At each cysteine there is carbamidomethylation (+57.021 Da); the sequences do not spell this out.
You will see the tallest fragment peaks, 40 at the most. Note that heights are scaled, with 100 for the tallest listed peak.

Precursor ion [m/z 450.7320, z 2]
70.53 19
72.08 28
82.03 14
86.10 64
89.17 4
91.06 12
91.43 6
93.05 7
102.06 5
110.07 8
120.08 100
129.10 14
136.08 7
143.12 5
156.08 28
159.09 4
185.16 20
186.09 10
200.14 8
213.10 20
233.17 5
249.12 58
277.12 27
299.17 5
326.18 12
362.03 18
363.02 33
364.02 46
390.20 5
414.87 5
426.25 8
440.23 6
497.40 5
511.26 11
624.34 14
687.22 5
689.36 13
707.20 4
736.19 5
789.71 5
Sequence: FELANIGH
Estimated confidence: confident, 99%
Also possible: n/a
Monoisotopic mass: 899.4501 Da | Explained intensity: 54% | Precursor neutral mass: 899.449 Da | Cleavage: one end was not made by the enzyme | Order not shown by the fragments: F1-E2
Annotation: 156.08 y1, 213.10 y2, 326.18 y3, 440.23 y4, 511.26 y5, 624.34 y6, 277.12 b2, 390.20 b3, 249.12 a2, 299.17 LAN internal, 86.10 immonium L/I, 102.06 immonium E, 110.07 immonium H, 120.08 immonium F

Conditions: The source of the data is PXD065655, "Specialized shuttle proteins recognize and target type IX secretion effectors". The sample originates from Flavobacterium johnsoniae. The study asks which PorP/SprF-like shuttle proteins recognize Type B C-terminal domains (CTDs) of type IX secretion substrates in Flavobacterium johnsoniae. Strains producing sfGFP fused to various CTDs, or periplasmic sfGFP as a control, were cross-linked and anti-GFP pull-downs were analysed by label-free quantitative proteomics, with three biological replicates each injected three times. Conditions of this sample: strain: CJ1827 (streptomycin-resistant derivative of ATCC 17061); material: cell lysate; medium: Casitone Yeast Extract (CYE); extract: anti-GFP co-immunoprecipitation after DSSO cross-linking. Protease for the digest: trypsin. Instrument of acquisition: Q Exactive Plus. Charge deconvolution was applied to those fragments whose charge was readable.